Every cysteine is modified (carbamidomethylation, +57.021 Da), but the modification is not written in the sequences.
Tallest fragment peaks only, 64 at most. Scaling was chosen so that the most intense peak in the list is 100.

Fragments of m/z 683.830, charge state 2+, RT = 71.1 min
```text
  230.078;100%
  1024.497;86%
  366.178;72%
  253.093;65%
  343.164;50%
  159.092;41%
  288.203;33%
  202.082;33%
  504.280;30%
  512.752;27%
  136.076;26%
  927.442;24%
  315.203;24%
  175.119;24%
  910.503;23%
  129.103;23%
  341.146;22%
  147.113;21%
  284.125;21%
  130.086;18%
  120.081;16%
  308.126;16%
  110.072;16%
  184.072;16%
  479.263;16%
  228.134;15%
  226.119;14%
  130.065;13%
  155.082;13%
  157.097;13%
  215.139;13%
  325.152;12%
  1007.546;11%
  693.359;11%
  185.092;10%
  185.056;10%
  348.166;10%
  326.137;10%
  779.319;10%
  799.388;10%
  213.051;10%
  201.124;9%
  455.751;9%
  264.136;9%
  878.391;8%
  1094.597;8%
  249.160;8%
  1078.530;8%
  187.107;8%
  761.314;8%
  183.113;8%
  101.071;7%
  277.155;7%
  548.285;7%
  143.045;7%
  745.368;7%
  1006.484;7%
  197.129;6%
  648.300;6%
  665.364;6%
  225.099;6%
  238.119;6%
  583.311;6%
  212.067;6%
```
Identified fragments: {"147.113": "y1", "583.311": "y5", "799.388": "y7", "927.442": "y9", "1024.497": "y10", "512.752": "y10++", "230.078": "b2", "343.164": "b3", "129.103": "y1-H2O", "130.086": "y1-NH3", "1006.484": "y10-H2O", "212.067": "b2-H2O", "213.051": "b2-NH3", "325.152": "b3-H2O", "326.137": "b3-NH3", "202.082": "a2", "226.119": "int(PGA)", "341.146": "int(PGAD)", "136.076": "Y immonium"}
Putative IDs:
* NDLPGADTSSYVK, probability 99%
PTMs: none; Elemental formula: C58H91N15O23; Organism: Homo sapiens; Precursor neutral mass: 1365.645 Da; Order taken from the database: N1-D2, G5-A6, D7-T8, S9-V12

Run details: Species sampled: Homo sapiens. Sample details: material: colon mucosa biopsy (sigmoid); clinical group: ulcerative colitis (non-inflamed tissue); method: nanoLC C18, Q Exactive Plus, positive DDA, label-free. Fragmentation method: HCD.